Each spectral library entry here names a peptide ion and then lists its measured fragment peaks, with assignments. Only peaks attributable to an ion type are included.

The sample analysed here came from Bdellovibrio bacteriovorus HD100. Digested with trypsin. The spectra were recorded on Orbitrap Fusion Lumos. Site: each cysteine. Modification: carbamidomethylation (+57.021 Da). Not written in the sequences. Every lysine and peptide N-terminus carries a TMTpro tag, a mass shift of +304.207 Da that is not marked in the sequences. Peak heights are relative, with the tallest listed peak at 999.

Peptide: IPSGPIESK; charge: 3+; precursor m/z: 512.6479
183.149	121	internal-PI-CO
211.144	28	internal-PI
305.213	68	tag ion
340.187	20	internal-PIE
390.303	109	a1
418.298	704	b1
439.268	19	y5²⁺
451.319	197	y1
538.351	436	y2
574.387	28	a3
584.373	31	b3-H2O
602.383	99	b3
631.408	25	a4
641.393	106	b4-H2O
649.382	110	y3-H2O
659.403	999	b4
667.393	352	y3
780.476	75	y4
Estimated confidence: 0.99

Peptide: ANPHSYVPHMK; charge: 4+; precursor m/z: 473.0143
305.214	225	tag ion
360.213	142	y3²⁺
362.707	128	b4²⁺
397.217	177	b5-H2O²⁺
406.223	332	b5²⁺
451.319	999	y1
478.749	391	b6-H2O²⁺
490.293	570	b2
537.287	304	b7²⁺
582.361	421	y2
719.419	124	y3
816.472	180	y4
Estimated confidence: 0.99

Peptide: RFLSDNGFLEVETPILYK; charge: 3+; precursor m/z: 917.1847
211.144	172	internal-PI
305.214	166	tag ion
451.318	746	y1
614.382	611	y2
621.332	383	b8²⁺
677.875	321	b9²⁺
727.466	591	y3
742.395	999	b10²⁺
791.929	263	b11²⁺
856.452	319	b12²⁺
856.951	409	b12²⁺+i
897.966	186	b13-H2O²⁺
906.972	130	b13²⁺
937.602	365	y5
1483.790	175	b10
1711.883	138	b12
Estimated confidence: 0.99

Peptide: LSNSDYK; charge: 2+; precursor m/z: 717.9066
305.214	463	tag ion
390.302	345	a1
418.298	792	b1
451.319	507	y1
505.330	181	b2
614.383	999	y2
619.371	312	b3
706.404	97	b4
708.902	144	parent-H2O²⁺
709.397	262	parent-NH3²⁺
729.409	168	y3
816.443	280	y4
821.430	975	b5
930.483	152	y5
984.498	302	b6
1017.516	630	y6
Estimated confidence: 0.99